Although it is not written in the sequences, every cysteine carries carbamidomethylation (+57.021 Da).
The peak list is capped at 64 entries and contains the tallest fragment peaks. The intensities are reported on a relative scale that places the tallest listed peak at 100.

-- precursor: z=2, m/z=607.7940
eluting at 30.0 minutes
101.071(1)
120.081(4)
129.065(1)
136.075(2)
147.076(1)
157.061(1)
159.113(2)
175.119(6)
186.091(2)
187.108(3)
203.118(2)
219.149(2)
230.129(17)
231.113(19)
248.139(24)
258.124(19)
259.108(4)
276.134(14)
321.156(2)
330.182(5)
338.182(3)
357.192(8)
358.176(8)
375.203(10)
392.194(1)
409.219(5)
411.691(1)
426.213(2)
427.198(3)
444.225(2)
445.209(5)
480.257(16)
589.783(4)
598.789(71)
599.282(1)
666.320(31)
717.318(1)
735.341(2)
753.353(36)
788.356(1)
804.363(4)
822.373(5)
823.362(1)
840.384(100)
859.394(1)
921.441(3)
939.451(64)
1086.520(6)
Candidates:
- QFVSSGEAAYR, firm
Calculated monoisotopic mass: 1213.5728 Da
Mass error: +0.6 ppm
Explained intensity: 88%
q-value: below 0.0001
Precursor neutral mass: 1213.573 Da
Peak identities:
- a(1), 101.071
- F immonium, 120.081
- Y immonium, 136.075
- internal VS-28, 159.113
- y(1), 175.119
- internal VS, 187.108
- a(2), 248.139
- b(2)-18, 258.124
- b(2)-17, 259.108
- b(2), 276.134
- y(2)-17, 321.156
- y(2), 338.182
- b(3)-18, 357.192
- b(3)-17, 358.176
- b(3), 375.203
- y(3)-17, 392.194
- y(3), 409.219
- y(8)-18^2+, 411.691
- b(4)-18, 444.225
- b(4)-17, 445.209
- y(4), 480.257
- precursor-18^2+, 598.789
- precursor-17^2+, 599.282
- y(6), 666.320
- b(7)-18, 717.318
- y(7), 753.353
- b(8)-18, 788.356
- y(8)-18, 822.373
- y(8)-17, 823.362
- y(8), 840.384
- b(9)-18, 859.394
- y(9)-18, 921.441
- y(9), 939.451
- y(10), 1086.520

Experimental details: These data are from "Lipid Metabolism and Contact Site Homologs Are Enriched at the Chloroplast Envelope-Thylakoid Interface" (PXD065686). Sample: Lathyrus oleraceus. Pea chloroplasts were lysed, and membranes were separated on discontinuous then continuous sucrose gradients. Fractions were TCA-precipitated, gel-loaded and digested in-gel with trypsin. Peptides were run by nano-LC-MS/MS on a CSH C18 column with an Orbitrap Eclipse and searched with Mascot. Recorded for this sample: material: chloroplast membrane fraction; extract: sucrose gradient membrane fraction, in-gel tryptic digest. Proteins were cut into peptides with trypsin. Acquisition was done on Orbitrap Eclipse.